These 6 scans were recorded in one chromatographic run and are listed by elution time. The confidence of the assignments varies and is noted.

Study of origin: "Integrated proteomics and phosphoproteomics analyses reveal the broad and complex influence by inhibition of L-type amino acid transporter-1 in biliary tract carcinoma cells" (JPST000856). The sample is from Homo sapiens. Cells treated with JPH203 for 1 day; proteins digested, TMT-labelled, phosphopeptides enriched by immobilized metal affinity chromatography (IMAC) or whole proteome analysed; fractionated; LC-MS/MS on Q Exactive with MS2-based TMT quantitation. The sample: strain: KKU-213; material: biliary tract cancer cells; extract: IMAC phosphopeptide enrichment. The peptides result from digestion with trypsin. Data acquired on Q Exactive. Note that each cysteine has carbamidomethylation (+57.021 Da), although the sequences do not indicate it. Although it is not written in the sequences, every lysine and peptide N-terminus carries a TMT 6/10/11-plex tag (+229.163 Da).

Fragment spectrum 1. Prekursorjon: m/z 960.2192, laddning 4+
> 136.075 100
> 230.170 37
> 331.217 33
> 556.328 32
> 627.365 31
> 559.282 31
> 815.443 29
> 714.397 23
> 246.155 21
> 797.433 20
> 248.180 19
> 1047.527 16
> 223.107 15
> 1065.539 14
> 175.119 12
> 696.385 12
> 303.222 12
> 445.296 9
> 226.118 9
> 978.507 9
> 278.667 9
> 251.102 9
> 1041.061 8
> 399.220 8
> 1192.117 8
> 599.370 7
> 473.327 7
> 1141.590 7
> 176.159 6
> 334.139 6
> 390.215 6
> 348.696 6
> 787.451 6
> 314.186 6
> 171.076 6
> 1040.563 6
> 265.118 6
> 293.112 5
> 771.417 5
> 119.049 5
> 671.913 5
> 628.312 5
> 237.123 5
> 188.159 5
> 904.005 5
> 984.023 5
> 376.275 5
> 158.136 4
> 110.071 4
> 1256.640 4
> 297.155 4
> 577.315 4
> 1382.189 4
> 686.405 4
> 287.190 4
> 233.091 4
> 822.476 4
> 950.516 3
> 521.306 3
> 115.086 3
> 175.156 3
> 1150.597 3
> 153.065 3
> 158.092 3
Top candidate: TPQASTYSYETSDLCYTAEKKS(+79.97)PSEAR (confidence 0.98)
Explained intensity: 79% | Bond coverage: 10 of 26 | Source protein: Microtubule-associated protein 1B (MAP1B, P46821) | Location: 2051-2077 | Observed mass: 3836.848 Da | Residues the ladder does not order: P2-Q3, Y9-S22, P23-E25
Assignments: 175.119: y1 | 246.155: y2 | 559.282: y5 | 331.217: b1 | 556.328: b3 | 627.365: b4 | 714.397: b5 | 815.443: b6 | 978.507: b7 | 1065.539: b8 | 158.092: y1-NH3 | 223.107: y4-NH3²⁺ | 671.913: y8-H3PO4²⁺ | 822.476: y11-H3PO4²⁺ | 904.005: y12-H3PO4²⁺ | 984.023: y13-H3PO4²⁺ | 1040.563: y14-H3PO4²⁺ | 1141.590: y16-H3PO4²⁺ | 1192.117: y17-H3PO4²⁺ | 1256.640: y18-H3PO4²⁺ | 696.385: b5-H2O | 797.433: b6-H2O | 1047.527: b8-H2O | 303.222: a1 | 599.370: a4 | 686.405: a5 | 787.451: a6 | 950.516: a7 | 226.118: int(PQ) | 233.091: int(YS-H2O) | 237.123: int(TY-CO) | 251.102: int(YS) | 265.118: int(TY) | 293.112: int(YE) | 297.155: int(PQA) | 136.075: Y immonium | 230.170: tag ion | 1041.061: y14-H3PO4²⁺ 13C

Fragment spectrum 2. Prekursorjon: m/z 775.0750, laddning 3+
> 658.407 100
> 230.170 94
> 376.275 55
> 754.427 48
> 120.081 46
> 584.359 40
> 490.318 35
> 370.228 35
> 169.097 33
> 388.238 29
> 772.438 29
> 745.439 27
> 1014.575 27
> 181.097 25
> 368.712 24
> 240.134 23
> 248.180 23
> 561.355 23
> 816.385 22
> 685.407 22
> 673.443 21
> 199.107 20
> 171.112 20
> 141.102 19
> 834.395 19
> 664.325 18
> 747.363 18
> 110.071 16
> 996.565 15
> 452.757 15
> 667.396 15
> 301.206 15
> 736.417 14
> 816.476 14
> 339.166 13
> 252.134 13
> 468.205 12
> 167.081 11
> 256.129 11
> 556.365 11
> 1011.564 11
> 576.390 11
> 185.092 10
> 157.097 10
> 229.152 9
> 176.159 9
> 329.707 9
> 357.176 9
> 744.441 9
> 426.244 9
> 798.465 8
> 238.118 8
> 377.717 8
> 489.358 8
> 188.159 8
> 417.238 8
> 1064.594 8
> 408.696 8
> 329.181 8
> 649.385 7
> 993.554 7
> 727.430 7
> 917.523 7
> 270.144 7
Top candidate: ASPVTS(+79.97)PAAAFPTASPANK (confidence 0.90); alternatively AS(+79.97)PVTSPAAAFPTASPANK (confidence 0.10)
Explained intensity: 73% | Bond coverage: 12 of 18 | Source protein: Bromodomain adjacent to zinc finger domain protein 2A (BAZ2A, Q9UIF9) | Location: 495-513 | Observed mass: 2322.203 Da | Residues the ladder does not order: P3-V4, S6-F11
Assignments (first sequence): 376.275: y1 | 490.318: y2 | 561.355: y3 | 658.407: y4 | 329.707: y4²⁺ | 745.439: y5 | 816.476: y6 | 917.523: y7 | 1014.575: y8 | 301.206: b1 | 388.238: b2 | 584.359: b4 | 685.407: b5 | 727.430: y5-H2O | 798.465: y6-H2O | 996.565: y8-H2O | 370.228: b2-H2O | 667.396: b5-H2O | 754.427: b6-H3PO4 | 834.395: b6-H2O | 993.554: b9-H3PO4 | 1064.594: b10-H3PO4 | 556.365: a4 | 141.102: int(PA-CO) | 157.097: int(SP-CO) | 167.081: int(SP-H2O) | 169.097: int(PA) | 171.112: int(PT-CO) | 181.097: int(PT-H2O) | 185.092: int(SP) | 199.107: int(PT) | 238.118: int(ASP-H2O) | 240.134: int(PAA) | 252.134: int(PTA-H2O) | 256.129: int(ASP) | 270.144: int(PTA) | 357.176: int(PTAS) | 120.081: F immonium | 230.170: tag ion

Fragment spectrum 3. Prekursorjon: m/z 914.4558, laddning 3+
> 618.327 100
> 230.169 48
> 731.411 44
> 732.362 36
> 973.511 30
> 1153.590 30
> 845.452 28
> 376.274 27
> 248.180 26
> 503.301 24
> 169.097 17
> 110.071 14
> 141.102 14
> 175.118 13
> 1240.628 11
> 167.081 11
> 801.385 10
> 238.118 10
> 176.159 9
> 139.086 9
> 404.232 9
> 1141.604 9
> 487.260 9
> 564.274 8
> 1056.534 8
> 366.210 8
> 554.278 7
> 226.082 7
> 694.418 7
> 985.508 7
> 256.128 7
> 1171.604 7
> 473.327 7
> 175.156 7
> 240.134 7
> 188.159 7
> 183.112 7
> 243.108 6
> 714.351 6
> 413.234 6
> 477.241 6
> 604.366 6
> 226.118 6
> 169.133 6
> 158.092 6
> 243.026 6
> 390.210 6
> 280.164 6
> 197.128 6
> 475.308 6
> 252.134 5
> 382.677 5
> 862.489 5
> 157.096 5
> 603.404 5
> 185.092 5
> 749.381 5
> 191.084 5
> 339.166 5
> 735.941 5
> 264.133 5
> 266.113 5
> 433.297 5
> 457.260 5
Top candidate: SSVDLNQVSMLSPAALS(+79.97)PASSSQR (confidence 0.90)
Explained intensity: 67% | Bond coverage: 11 of 23 | Source protein: Transcription factor SPT20 homolog (SUPT20H, Q8NEM7) | Location: 508-531 | Observed mass: 2740.346 Da | Residues the ladder does not order: S1-S2, V8-S17, P18-A19, S22-Q23
Assignments: 175.118: y1 | 390.210: y3 | 477.241: y4 | 564.274: y5 | 732.362: y7 | 404.232: b2 | 503.301: b3 | 618.327: b4 | 731.411: b5 | 845.452: b6 | 973.511: b7 | 158.092: y1-NH3 | 714.351: y7-H2O | 801.385: y8-H3PO4 | 985.508: y10-H3PO4 | 1056.534: y11-H3PO4 | 1153.590: y12-H3PO4 | 1240.628: y13-H3PO4 | 1141.604: b9-H2O | 475.308: a3 | 141.102: int(PA-CO) | 157.096: int(SP-CO) | 167.081: int(SP-H2O) | 169.097: int(PA) | 185.092: int(SP) | 238.118: int(SPA-H2O) | 240.134: int(PAA) | 243.108: int(NQ) | 256.128: int(SPA) | 230.169: tag ion

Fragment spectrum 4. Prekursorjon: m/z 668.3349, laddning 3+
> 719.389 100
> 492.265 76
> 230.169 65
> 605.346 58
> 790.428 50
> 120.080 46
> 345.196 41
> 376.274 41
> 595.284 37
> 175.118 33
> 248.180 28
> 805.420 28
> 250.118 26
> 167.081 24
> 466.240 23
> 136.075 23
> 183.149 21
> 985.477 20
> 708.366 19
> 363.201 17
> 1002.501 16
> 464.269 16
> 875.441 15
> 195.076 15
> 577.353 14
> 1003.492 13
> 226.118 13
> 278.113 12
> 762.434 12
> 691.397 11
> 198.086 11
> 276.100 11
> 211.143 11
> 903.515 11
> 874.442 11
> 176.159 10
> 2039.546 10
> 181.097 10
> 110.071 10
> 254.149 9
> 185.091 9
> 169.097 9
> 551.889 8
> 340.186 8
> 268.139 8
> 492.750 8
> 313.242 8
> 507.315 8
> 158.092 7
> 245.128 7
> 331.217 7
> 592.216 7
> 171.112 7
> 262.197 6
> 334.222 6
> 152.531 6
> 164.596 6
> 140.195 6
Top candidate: DFLNALQS(+79.97)PIEYQR (confidence 0.99)
Explained intensity: 64% | Bond coverage: 11 of 13 | Observed mass: 2001.983 Da | Residues the ladder does not order: Q7-S8, Y12-Q13
Assignments: 175.118: y1 | 466.240: y3 | 595.284: y4 | 708.366: y5 | 805.420: y6 | 345.196: b1 | 492.265: b2 | 605.346: b3 | 719.389: b4 | 790.428: b5 | 903.515: b6 | 158.092: y1-NH3 | 874.442: y7-H3PO4 | 1002.501: y8-H3PO4 | 464.269: a2 | 577.353: a3 | 691.397: a4 | 762.434: a5 | 183.149: int(PI-CO) | 211.143: int(PI) | 340.186: int(PIE) | 120.080: F immonium | 136.075: Y immonium | 230.169: tag ion

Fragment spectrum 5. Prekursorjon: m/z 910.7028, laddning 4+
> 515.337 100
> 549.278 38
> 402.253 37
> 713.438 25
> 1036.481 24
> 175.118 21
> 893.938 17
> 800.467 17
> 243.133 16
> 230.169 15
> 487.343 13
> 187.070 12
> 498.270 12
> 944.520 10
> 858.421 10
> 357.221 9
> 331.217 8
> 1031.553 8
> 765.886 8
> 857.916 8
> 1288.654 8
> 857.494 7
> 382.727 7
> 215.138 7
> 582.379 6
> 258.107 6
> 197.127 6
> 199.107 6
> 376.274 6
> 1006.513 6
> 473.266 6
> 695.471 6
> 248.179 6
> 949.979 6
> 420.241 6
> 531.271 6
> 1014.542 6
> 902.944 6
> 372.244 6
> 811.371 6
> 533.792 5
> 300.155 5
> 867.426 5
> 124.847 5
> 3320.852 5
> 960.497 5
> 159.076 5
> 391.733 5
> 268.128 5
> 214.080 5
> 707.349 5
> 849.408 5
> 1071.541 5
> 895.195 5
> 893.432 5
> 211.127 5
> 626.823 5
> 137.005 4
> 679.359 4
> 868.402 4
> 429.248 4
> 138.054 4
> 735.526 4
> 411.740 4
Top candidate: TALPTSGSSAGELELLAGEVPARS(+79.97)PGAFDMSGVR (confidence 0.99)
Explained intensity: 68% | Bond coverage: 13 of 33 | Source protein: Epsin-1 (EPN1, Q9Y6I3) | Location: 412-445 | Observed mass: 3638.782 Da | Residues the ladder does not order: P4-T5, A10-E12, L13-S24, P25-A27, F28-D29, M30-V33
Assignments: 175.118: y1 | 549.278: y5 | 811.371: y7 | 1036.481: y10 | 331.217: b1 | 402.253: b2 | 515.337: b3 | 713.438: b5 | 800.467: b6 | 857.494: b7 | 944.520: b8 | 1031.553: b9 | 1288.654: b12 | 531.271: y5-H2O | 857.916: y17-H3PO4²⁺ | 893.432: y18-H3PO4²⁺ | 949.979: y19-H3PO4²⁺ | 1006.513: y20-H3PO4²⁺ | 487.343: a3 | 159.076: int(SA) | 187.070: int(GE) | 197.127: int(VP) | 199.107: int(PT) | 215.138: int(EL-CO) | 243.133: int(EL) | 258.107: int(AGE) | 300.155: int(GEL) | 230.169: tag ion | 858.421: y17-H3PO4²⁺ 13C

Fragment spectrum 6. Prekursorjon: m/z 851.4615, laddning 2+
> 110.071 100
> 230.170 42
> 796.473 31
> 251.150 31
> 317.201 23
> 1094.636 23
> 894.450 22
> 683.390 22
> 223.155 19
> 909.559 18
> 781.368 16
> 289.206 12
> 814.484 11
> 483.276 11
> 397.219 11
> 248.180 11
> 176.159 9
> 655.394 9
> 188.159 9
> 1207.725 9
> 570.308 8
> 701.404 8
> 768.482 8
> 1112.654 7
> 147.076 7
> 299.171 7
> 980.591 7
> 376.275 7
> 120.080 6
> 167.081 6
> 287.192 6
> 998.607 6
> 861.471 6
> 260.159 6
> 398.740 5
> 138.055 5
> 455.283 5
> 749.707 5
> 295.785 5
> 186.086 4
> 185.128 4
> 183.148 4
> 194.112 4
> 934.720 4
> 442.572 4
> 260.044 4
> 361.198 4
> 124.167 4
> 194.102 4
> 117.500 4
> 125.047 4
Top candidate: SPS(+79.97)SLLIANLHLQ (confidence 0.75); alternatively SPSS(+79.97)LLIANLHLQ (confidence 0.25)
Source protein: Protein FAM91A1 (FAM91A1, Q658Y4) | Location: 826-838 | Observed mass: 1700.908 Da
Assignments (first sequence): 147.076: y1 | 260.159: y2 | 397.219: y3 | 317.201: b1 | 781.368: b5 | 894.450: b6 | 483.276: b3-H3PO4 | 570.308: b4-H3PO4 | 683.390: b5-H3PO4 | 796.473: b6-H3PO4 | 909.559: b7-H3PO4 | 980.591: b8-H3PO4 | 1094.636: b9-H3PO4 | 1207.725: b10-H3PO4 | 289.206: a1 | 185.128: int(IA) | 186.086: int(AN) | 223.155: int(LH-CO) | 251.150: int(LH) | 299.171: int(IAN) | 110.071: H immonium | 230.170: tag ion